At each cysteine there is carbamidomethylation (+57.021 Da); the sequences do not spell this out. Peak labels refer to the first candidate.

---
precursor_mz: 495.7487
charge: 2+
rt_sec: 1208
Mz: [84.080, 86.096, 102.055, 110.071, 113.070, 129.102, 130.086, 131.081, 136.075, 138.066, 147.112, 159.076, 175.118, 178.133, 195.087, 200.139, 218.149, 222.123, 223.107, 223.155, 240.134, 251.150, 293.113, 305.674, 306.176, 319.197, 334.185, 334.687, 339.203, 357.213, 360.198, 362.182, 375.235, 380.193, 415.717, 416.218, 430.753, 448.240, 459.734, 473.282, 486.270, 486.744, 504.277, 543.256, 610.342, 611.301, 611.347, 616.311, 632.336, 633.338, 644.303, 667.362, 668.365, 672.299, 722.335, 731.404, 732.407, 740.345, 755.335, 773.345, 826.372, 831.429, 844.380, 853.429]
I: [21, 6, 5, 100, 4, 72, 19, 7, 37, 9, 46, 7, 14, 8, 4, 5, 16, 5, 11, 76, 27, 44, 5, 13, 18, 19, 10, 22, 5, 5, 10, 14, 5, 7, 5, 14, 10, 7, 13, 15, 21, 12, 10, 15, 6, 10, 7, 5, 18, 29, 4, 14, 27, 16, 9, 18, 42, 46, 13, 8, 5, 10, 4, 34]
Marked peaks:
H immonium: 110.071
a2: 223.155
y1-H2O: 129.102
y6: 740.345
y1: 147.112
b2: 251.150
Y immonium: 136.075
y7: 853.429
K-NH3 immonium: 84.080
y3: 319.197
y1-NH3: 130.086
b5: 672.299
y2: 218.149
b4: 543.256
b3-H2O: 362.182
b6-H2O: 755.335
p-H2O^2: 486.744
y5: 611.301
y6-H2O: 722.335
b6: 773.345
b3: 380.193
y4: 448.240
L/I immonium: 86.096
b7-H2O: 826.372
E immonium: 102.055
internal EY: 293.113
y2-H2O: 200.139
a5: 644.303
b7: 844.380
Leading candidate: HIEYETAK (very strong, 99%)
Formula: C44H67N11O15
Error: +1.0 ppm
Bond coverage: 7 of 7
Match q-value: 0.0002
Organism: Prevotella intermedia
Measured neutral mass: 989.483 Da

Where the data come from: The sample analysed here came from Prevotella intermedia ATCC 25611 = DSM 20706. Experimental condition: strain: ATCC 25611. Proteins were digested with trypsin. The instrument was Orbitrap Fusion Lumos.